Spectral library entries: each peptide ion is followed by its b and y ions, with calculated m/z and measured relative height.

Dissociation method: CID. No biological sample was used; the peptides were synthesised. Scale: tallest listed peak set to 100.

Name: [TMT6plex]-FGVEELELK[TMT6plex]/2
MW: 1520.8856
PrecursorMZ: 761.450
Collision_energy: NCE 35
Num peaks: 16
376.276 55 y1
377.239 38 b1
434.260 36 b2
489.360 90 y2
533.328 52 b3
618.402 50 y3
662.371 67 b4
731.486 62 y4
791.414 64 b5
860.529 61 y5
904.498 41 b6
989.572 67 y6
1033.540 100 b7
1088.640 15 y7
1145.661 81 y8
1146.624 63 b8

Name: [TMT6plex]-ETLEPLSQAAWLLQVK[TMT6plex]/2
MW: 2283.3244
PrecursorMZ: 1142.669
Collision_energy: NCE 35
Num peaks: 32
359.213 10 b1
376.276 16 y1
460.260 12 b2
475.344 16 y2
573.345 29 b3
603.403 21 y3
702.387 100 b4
716.487 29 y4
799.440 7 b5
829.571 25 y5
912.524 21 b6
913.043 6 y14^2+
963.567 2 y15^2+
999.556 10 b7
1015.650 28 y6
1086.687 21 y7
1127.615 9 b8
1157.724 19 y8
1198.652 20 b9
1269.689 31 b10
1285.783 14 y9
1372.815 22 y10
1455.768 18 b11
1485.899 2 y11
1568.852 20 b12
1582.952 90 y12
1681.936 12 b13
1711.994 11 y13
1809.995 8 b14
1825.078 3 y14
1909.063 11 b15
1926.126 5 y15

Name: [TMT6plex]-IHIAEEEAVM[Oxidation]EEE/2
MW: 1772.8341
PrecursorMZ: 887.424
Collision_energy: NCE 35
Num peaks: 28
277.103 4 y2
343.254 4 b1
406.146 11 y3
461.763 3 b6^2+
480.313 5 b2
526.285 7 b7^2+
553.181 18 y4
561.803 32 b8^2+
593.397 7 b3
611.337 22 b9^2+
652.249 6 y5
664.434 7 b4
684.855 37 b10^2+
716.301 2 y12^2+
723.287 7 y6
749.376 42 b11^2+
793.477 11 b5
813.898 100 b12^2+
852.329 7 y7
922.520 8 b6
981.372 2 y8
1051.562 16 b7
1110.414 1 y9
1122.599 22 b8
1181.451 3 y10
1221.668 50 b9
1368.703 6 b10
1431.594 2 y12

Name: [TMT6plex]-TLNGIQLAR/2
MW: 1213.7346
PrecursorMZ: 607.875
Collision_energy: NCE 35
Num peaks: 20
175.119 18 y1
244.153 2 y4^2+
246.156 6 y2
329.206 14 y6^2+
331.218 33 b1
359.240 14 y3
386.227 6 y7^2+
442.769 8 y8^2+
444.302 31 b2
487.299 20 y4
558.345 41 b3
600.383 65 y5
615.366 71 b4
657.404 41 y6
728.450 75 b5
771.447 65 y7
856.509 98 b6
884.531 80 y8
969.593 61 b7
1040.630 100 b8

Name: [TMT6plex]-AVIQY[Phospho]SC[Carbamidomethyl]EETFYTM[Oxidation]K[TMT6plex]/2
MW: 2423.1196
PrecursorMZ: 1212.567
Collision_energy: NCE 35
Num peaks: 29
376.276 7 y1
400.276 15 b2
513.360 17 b3
523.311 3 y2
624.359 8 y3
641.418 14 b4
727.331 2 y9^2+
770.847 2 y10^2+
787.422 10 y4
884.448 17 b5
892.362 1 y11^2+
934.491 9 y5
956.391 2 y12^2+
971.480 14 b6
1012.933 2 y13^2+
1035.538 10 y6
1062.467 2 y14^2+
1131.511 62 b7
1164.581 100 y7
1260.553 10 b8
1293.623 3 y8
1389.596 16 b9
1453.654 5 y9
1490.644 3 b10
1540.686 10 y10
1637.712 4 b11
1783.716 6 y11
1800.775 8 b12
1911.774 1 y12

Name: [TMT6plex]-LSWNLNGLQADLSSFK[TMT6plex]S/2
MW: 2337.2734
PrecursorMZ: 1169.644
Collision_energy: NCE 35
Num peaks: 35
343.254 4 b1
430.286 10 b2
463.308 11 y2
610.376 10 y3
616.366 9 b3
697.408 18 y4
730.409 38 b4
748.401 2 y12^2+
784.440 27 y5
804.943 1 y13^2+
843.493 30 b5
861.965 3 y14^2+
897.524 89 y6
957.536 33 b6
998.521 2 y16^2+
1012.551 30 y7
1014.557 22 b7
1083.588 38 y8
1117.123 100 b16^2+
1127.641 36 b8
1211.647 24 y9
1255.700 28 b9
1324.731 9 y10
1326.737 14 b10
1381.752 29 y11
1441.764 62 b11
1495.795 27 y12
1554.848 13 b12
1608.879 14 y13
1641.880 10 b13
1722.922 12 y14
1728.912 3 b14
1875.980 4 b15
1909.002 5 y15
1996.034 8 y16

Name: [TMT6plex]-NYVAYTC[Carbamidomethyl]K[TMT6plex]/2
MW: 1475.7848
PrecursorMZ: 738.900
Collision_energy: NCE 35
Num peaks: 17
344.213 30 b1
376.276 25 y1
436.231 3 y5^2+
485.765 2 y6^2+
507.276 66 b2
536.306 21 y2
567.297 1 y7^2+
606.345 81 b3
637.354 48 y3
677.382 62 b4
800.417 56 y4
840.445 28 b5
871.455 100 y5
941.493 14 b6
970.523 58 y6
1101.524 9 b7
1133.586 27 y7

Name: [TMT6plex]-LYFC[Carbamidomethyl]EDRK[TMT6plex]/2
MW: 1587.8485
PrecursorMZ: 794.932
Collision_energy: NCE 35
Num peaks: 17
343.254 14 b1
376.276 26 y1
506.318 14 b2
532.377 94 y2
542.276 2 y6^2+
607.297 5 b7^2+
623.808 6 y7^2+
647.404 22 y3
653.386 9 b3
776.446 27 y4
813.417 6 b4
936.477 7 y5
942.459 18 b5
1057.486 100 b6
1083.545 10 y6
1213.587 17 b7
1246.609 19 y7

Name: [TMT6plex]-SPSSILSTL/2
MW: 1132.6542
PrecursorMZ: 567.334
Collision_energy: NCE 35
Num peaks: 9
233.150 25 y2
320.182 25 y3
433.266 17 y4
501.287 100 b3
546.350 25 y5
701.403 33 b5
720.414 8 y7
814.487 67 b6
901.519 50 b7

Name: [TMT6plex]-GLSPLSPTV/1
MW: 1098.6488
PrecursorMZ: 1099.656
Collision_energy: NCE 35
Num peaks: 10
400.276 8 b2
403.219 1 y4
487.308 29 b3
584.361 1 b4
613.356 8 y6
697.445 39 b5
700.388 4 y7
784.477 100 b6
881.529 1 b7
982.577 16 b8

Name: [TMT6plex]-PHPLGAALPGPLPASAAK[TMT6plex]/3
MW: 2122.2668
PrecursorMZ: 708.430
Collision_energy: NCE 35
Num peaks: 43
337.713 3 b4^2+
366.224 4 b5^2+
376.276 11 y1
387.240 7 y6^2+
401.742 7 b6^2+
437.261 19 b7^2+
447.313 6 y2
464.282 4 b2
492.308 5 y8^2+
493.803 12 b8^2+
518.350 9 y3
520.819 2 y9^2+
542.329 4 b9^2+
561.335 5 b3
569.345 100 y10^2+
570.840 21 b10^2+
605.382 9 y4
619.366 4 b11^2+
625.887 10 y11^2+
661.406 6 y12^2+
674.419 5 b4
676.419 58 y5
696.924 6 y13^2+
724.435 2 b13^2+
725.435 3 y14^2+
731.440 2 b5
759.953 6 b14^2+
773.472 31 y6
781.977 3 y15^2+
802.477 2 b6
803.469 8 b15^2+
830.503 5 y16^2+
838.988 1 b16^2+
873.514 9 b7
874.506 9 b17^2+
886.556 3 y7
899.033 2 y17^2+
983.609 19 y8
986.598 53 b8
1040.630 5 y9
1137.683 17 y10
1140.673 4 b10
1350.810 3 b12

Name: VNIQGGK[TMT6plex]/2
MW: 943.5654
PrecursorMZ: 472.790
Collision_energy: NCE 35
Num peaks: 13
214.119 32 b2
309.692 5 y4^2+
327.203 30 b3
366.234 51 y5^2+
376.276 15 y1
423.256 11 y6^2+
433.297 23 y2
455.261 59 b4
490.319 100 y3
512.283 9 b5
569.304 3 b6
618.377 53 y4
731.461 13 y5

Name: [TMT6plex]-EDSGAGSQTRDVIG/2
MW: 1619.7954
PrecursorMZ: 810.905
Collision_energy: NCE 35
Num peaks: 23
359.213 7 b1
474.240 42 b2
559.320 1 y5
561.272 5 b3
609.799 10 b10^2+
618.293 16 b4
631.802 7 y13^2+
660.367 3 y6
667.313 100 b11^2+
689.330 11 b5
716.847 40 b12^2+
746.352 8 b6
773.389 43 b13^2+
788.426 7 y7
833.384 4 b7
875.458 3 y8
932.480 7 y9
961.442 8 b8
1003.517 3 y10
1060.538 8 y11
1062.490 3 b9
1147.570 48 y12
1262.597 9 y13

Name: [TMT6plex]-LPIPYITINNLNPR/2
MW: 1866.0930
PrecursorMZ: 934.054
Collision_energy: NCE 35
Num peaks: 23
343.254 33 b1
386.215 1 y3
440.307 7 b2
499.299 2 y4
553.391 22 b3
613.342 2 y5
657.862 6 y11^2+
727.385 6 y6
762.930 1 y13^2+
813.507 7 b5
840.469 5 y7
941.516 11 y8
1027.639 2 b7
1054.600 8 y9
1140.723 2 b8
1217.664 3 y10
1254.766 2 b9
1314.716 61 y11
1368.809 1 b10
1427.801 3 y12
1481.893 2 b11
1524.853 100 y13
1595.936 3 b12